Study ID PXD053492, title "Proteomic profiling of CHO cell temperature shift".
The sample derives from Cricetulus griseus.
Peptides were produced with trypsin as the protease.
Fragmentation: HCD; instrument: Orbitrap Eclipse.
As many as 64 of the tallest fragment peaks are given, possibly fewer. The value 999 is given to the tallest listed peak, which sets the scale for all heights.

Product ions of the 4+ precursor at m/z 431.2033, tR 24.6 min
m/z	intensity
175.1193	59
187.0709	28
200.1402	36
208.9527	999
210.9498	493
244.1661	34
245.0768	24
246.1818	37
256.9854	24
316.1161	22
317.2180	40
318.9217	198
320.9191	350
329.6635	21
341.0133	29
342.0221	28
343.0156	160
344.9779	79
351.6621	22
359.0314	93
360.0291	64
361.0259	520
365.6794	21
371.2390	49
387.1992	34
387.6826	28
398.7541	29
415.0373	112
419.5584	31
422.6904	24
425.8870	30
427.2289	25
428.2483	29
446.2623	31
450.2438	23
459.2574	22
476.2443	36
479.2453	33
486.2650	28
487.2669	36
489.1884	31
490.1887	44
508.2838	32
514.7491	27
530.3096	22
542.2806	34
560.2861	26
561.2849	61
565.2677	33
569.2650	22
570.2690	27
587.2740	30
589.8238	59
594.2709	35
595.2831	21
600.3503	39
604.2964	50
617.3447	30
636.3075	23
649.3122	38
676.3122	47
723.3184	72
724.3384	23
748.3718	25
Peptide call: SKGHYEVTGSDDEAVK (0.90)
Mods: none; Molecular formula: C72H112N20O29; Mass error: -3.7 ppm; Explained intensity: 6%; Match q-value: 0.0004; Stretches of unproven order: S1-E6, V7-S10, V15-K16
Ions assigned: 246.1818: y2 | 317.2180: y3 | 446.2623: y4 | 561.2849: y5 | 676.3122: y6 | 351.6621: b6(2+) | 428.2483: y4-H2O | 514.7491: b10-H2O(2+)